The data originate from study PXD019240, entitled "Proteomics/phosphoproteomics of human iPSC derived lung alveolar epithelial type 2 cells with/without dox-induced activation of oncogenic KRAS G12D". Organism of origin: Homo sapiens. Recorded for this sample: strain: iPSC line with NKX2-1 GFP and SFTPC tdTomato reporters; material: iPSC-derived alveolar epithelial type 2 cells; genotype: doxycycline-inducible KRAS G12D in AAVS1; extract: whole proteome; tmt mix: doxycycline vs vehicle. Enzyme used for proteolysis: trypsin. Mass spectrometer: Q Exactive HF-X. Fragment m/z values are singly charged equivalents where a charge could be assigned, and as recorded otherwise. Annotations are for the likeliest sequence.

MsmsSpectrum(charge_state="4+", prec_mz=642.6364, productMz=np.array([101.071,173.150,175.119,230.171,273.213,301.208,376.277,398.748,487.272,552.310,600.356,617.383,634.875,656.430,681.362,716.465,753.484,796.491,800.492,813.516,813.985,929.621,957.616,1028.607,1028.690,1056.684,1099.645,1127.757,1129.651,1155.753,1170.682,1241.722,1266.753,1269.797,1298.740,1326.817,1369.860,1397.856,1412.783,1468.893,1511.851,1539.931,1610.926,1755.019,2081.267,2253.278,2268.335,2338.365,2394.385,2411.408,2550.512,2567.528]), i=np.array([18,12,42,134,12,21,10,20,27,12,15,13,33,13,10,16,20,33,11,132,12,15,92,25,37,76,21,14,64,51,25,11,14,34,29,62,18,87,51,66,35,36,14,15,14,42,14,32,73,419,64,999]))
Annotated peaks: 101.071 immonium Q; 175.119 y1+; 230.171 cleaved tag; 273.213 a1+; 301.208 b1+; 398.748 y5-NH3++; 487.272 b3+; 600.356 b4+; 716.465 y4+; 796.491 y5-NH3+; 813.516 y5+; 813.985 b13++; 929.621 a5+; 957.616 b5+; 1028.607 y7+; 1028.690 a6+; 1056.684 b6+; 1099.645 y8+; 1127.757 a7+; 1155.753 b7+; 1170.682 y9+; 1241.722 y10+; 1269.797 b8+; 1298.740 y11+; 1326.817 b9+; 1369.860 a10+; 1397.856 b10+; 1412.783 y12+; 1468.893 b11+; 1511.851 y13+; 1539.931 b12+; 1610.926 y14+; 1755.019 b14+; 2081.267 y16+; 2567.528 precursor+
Peptide call: [+229.1629]-AGELK[+229.1629]VVNGAAASQPPSK[+229.1629]R, probability 99%
Modifications: a TMT 6/10/11-plex tag on the N-terminus, a TMT 6/10/11-plex tag on K5 and a TMT 6/10/11-plex tag on K18
Molecular formula: C104[13C]12H198N29[15N]3O32
Cleavages seen: 15 of 18
Species: Homo sapiens
Neutral mass: 2566.516 Da